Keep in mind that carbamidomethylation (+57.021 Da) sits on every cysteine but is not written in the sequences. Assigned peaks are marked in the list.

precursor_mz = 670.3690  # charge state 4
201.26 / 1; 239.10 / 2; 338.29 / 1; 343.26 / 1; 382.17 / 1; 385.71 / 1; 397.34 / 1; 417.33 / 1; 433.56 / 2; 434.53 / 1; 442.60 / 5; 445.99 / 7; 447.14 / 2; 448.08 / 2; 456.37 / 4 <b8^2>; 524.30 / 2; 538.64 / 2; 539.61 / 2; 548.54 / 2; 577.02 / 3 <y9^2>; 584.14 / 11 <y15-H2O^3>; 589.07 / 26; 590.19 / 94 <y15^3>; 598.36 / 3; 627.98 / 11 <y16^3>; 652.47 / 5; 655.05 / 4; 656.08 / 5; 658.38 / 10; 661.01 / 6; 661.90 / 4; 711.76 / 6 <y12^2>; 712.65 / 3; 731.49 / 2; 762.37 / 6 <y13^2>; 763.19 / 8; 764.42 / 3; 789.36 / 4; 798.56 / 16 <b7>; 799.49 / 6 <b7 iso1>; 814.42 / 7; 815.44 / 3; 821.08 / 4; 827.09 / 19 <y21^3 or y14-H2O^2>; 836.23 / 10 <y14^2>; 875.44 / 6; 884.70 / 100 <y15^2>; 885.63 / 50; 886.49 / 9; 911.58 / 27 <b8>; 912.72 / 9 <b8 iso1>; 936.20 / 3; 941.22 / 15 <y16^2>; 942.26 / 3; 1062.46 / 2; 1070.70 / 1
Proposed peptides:
- SLINKEILPFTAQAFDPKKDQFK | 99%
Modifications: none; Calculated monoisotopic mass: 2677.4479 Da; Explained intensity: 62%; From protein: Alkyl hydroperoxide reductase C (ahpC, P0A0B5); Precursor neutral mass: 2677.447 Da

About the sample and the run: The origin of the sample is Staphylococcus aureus subsp. aureus str. Newman. Conditions of this sample: strain: Newman; material: cells; medium: chemically defined medium without methionine; treatment: methionine addition after methionine deprivation; dose: 10 mM methionine. The sample was digested using trypsin. Expect fragment mass errors of up to 0.5 m/z.